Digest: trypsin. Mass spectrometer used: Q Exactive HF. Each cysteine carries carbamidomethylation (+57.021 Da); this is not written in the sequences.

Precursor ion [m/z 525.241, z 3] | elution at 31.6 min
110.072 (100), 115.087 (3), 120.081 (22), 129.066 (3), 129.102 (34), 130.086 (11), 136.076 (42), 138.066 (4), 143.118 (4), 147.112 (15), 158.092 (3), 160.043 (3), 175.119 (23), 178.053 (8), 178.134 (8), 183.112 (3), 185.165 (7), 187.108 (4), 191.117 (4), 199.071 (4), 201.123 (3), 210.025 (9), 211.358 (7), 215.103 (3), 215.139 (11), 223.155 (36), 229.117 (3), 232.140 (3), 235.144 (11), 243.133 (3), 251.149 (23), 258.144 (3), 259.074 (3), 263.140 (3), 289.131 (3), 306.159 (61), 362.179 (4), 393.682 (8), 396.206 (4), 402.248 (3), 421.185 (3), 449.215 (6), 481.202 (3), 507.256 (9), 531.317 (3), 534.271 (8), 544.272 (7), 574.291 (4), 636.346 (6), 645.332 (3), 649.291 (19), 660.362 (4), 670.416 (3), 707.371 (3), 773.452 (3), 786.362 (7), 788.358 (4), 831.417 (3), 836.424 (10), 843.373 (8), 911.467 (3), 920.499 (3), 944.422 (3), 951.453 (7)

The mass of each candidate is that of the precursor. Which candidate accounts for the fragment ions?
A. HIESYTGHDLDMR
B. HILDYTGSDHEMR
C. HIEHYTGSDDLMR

Candidate A, HIESYTGHDLDMR. Compare the matched b and y ions: 11 for A, 3 for B and 5 for C.

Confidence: very strong
Fragment ions: immonium H (110.072) | immonium Y (136.076) | y1-NH3 (158.092) | y1 (175.119) | int(DL-CO) (201.123) | int(IE-CO) (215.139) | a2 (223.155) | int(DL) (229.117) | int(IE) (243.133) | b2 (251.149) | y2-NH3 (289.131) | y2 (306.159) | b3-H2O (362.179) | y6²⁺ (393.682) | y3 (421.185) | b4-H2O (449.215) | int(HDLD) (481.202) | y4 (534.271) | y5 (649.291) | y6 (786.362) | b7 (788.358) | y7 (843.373) | y8 (944.422)